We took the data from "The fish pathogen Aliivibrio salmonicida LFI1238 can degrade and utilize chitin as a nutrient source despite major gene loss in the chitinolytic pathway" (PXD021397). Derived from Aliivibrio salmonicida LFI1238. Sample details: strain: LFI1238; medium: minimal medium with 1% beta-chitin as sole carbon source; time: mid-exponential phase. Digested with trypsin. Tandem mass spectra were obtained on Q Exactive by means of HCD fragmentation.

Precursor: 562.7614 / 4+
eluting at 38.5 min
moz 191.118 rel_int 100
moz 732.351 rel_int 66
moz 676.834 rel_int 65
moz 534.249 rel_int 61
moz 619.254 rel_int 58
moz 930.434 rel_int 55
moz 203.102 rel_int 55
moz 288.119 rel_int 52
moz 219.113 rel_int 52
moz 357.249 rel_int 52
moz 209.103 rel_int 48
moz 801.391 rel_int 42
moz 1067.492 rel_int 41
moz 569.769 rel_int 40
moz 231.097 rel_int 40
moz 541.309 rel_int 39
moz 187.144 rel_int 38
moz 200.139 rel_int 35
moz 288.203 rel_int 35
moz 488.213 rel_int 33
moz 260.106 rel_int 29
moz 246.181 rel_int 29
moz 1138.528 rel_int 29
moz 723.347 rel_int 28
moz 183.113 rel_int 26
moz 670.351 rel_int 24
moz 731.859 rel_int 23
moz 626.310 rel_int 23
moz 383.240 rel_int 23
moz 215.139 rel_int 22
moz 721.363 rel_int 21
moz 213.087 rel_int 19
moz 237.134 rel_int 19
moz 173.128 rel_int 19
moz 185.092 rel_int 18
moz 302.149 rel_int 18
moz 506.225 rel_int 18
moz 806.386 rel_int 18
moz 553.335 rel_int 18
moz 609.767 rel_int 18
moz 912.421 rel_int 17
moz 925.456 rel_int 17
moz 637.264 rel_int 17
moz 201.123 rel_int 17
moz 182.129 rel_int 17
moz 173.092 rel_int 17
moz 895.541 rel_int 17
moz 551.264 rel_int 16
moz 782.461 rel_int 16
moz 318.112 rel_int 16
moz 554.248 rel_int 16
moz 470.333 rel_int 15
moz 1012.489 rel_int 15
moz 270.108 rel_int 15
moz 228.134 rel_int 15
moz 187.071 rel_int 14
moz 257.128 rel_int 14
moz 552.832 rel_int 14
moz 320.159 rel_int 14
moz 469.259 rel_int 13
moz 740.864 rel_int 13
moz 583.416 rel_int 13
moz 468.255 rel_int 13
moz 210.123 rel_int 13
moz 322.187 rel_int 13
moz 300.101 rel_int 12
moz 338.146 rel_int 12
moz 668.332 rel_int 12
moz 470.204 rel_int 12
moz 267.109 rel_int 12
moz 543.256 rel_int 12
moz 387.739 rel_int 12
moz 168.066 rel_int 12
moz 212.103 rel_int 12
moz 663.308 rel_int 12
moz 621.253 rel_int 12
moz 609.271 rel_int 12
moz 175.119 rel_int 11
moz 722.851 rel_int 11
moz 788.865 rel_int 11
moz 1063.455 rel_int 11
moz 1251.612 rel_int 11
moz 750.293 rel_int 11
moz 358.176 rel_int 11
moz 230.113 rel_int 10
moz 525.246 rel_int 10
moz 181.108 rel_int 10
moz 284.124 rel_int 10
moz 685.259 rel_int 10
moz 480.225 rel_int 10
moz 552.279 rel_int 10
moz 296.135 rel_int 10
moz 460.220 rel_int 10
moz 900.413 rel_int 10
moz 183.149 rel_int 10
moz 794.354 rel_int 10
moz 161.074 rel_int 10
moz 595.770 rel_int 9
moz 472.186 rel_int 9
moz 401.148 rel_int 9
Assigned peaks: 246.181 is y2+ +VK | 383.240 is y3+ +H | 541.309 is y5+ +GT | 181.108 is y5+++ | 670.351 is y6+ +E | 801.391 is y7+ +M | 930.434 is y8+ +E | 1067.492 is y9+ +H | 534.249 is y9++ | 1138.528 is y10+ +A | 569.769 is y10++ | 1251.612 is y11+ +L | 626.310 is y11++ | 676.834 is y12++ +T | 740.864 is y13++ +Q | 806.386 is y14++ +M | 900.413 is y16++ +GM | 219.113 is b2+ +FA | 320.159 is b3+ +T | 506.225 is b5+ +EG | 637.264 is b6+ +M | 912.421 is y8-H2O+ | 525.246 is y9-H2O++ | 731.859 is y13-H2O++ | 732.351 is y13-NH3++ | 302.149 is b3-H2O+ | 488.213 is b5-H2O+ | 619.254 is b6-H2O+ | 750.293 is b7-H2O+ | 191.118 is a2+ | 609.271 is a6+ | 173.092 is internal AT | 187.071 is internal EG | 187.144 is internal TL-CO | 203.102 is internal TE-CO | 209.103 is internal AH | 212.103 is internal QT-H2O | 213.087 is internal TE-H2O | 215.139 is internal TL | 230.113 is internal QT | 231.097 is internal TE | 237.134 is internal HV | 260.106 is internal MQ | 267.109 is internal HE | 270.108 is internal TEG-H2O | 288.119 is internal TEG | 296.135 is internal GTH | 300.101 is internal EGM-H2O | 318.112 is internal EGM | 322.187 is internal LAH | 338.146 is internal AHE
Best candidate: FATEGMMQTLAHEMEGTHVK [confident]
PTMs: none
Calculated mass: 2247.0122 Da
Precursor mass error: +1.9 ppm
Intensity explained: 66%
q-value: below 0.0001
Protein: NAD-or NADP-dependent oxidoreductase (VSAL_I1160, B6EJI2)
Location: 170-189
Taxon: Aliivibrio salmonicida
Neutral mass: 2247.016 Da
Order not shown by the fragments: F1-A2, G16-T17, V19-K20
Further peaks fit a co-eluting peptide: LSGFGNFDLR, 2+, precursor 563.29. Ions: 175.119 is y1+ | 201.123 is b2+ | 288.203 is y2+ | 721.363 is y6+ | 723.347 is b7+ | 925.456 is y8+ | 1012.489 is y9+